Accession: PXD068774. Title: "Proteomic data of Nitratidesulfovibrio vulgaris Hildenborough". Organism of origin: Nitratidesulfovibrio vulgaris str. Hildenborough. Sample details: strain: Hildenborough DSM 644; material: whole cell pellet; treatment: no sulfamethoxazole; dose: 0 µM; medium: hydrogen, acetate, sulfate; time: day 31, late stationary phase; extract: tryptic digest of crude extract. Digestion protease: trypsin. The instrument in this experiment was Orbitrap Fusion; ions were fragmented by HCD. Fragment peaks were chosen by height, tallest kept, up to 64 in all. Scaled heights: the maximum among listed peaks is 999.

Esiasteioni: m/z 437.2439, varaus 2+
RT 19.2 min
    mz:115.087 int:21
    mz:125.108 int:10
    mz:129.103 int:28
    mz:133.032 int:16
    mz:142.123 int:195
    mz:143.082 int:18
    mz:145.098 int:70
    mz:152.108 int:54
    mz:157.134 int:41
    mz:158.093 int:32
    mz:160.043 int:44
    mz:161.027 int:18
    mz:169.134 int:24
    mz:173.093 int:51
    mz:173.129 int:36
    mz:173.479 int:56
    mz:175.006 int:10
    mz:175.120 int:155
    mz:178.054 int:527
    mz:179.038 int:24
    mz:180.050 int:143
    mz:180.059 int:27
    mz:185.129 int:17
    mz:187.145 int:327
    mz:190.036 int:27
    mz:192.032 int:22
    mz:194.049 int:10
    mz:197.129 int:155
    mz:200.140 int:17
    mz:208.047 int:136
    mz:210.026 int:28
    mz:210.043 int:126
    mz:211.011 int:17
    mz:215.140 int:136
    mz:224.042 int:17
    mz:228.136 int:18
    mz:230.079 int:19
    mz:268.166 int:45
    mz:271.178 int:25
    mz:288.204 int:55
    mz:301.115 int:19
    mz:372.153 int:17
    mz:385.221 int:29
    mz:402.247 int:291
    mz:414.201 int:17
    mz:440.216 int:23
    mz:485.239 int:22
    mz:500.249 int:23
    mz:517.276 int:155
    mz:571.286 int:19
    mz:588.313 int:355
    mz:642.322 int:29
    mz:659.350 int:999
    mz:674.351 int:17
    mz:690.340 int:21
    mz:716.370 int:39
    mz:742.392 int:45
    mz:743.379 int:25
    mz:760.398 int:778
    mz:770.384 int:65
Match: ITAADNLR - very high, 99%
Modified residues: none | Chemical formula: C36H64N12O13 | Explained intensity: 68% | Cleavages seen: 7 of 7 | From protein: Acetyl-coenzyme A carboxylase carboxyl transferase subunits beta/alpha (DVU_2225, Q729X2) | Residues: 276-283 | Neutral mass: 872.473 Da
Fragment assignments: AA-CO internal 115.087, AA internal 143.082, TA-CO internal 145.098, y1-NH3 158.093, TA internal 173.093, y1 175.120, a2 187.145, b2-H2O 197.129, NL-CO internal 200.140, b2 215.140, NL internal 228.136, DN internal 230.079, b3-H2O 268.166, y2-NH3 271.178, y2 288.204, ADN internal 301.115, AADN internal 372.153, y3-NH3 385.221, y3 402.247, ADNL internal 414.201, y4-NH3 500.249, y4 517.276, y5-NH3 571.286, y5 588.313, y6-NH3 642.322, y6 659.350, y7-H2O 742.392, y7-NH3 743.379, y7 760.398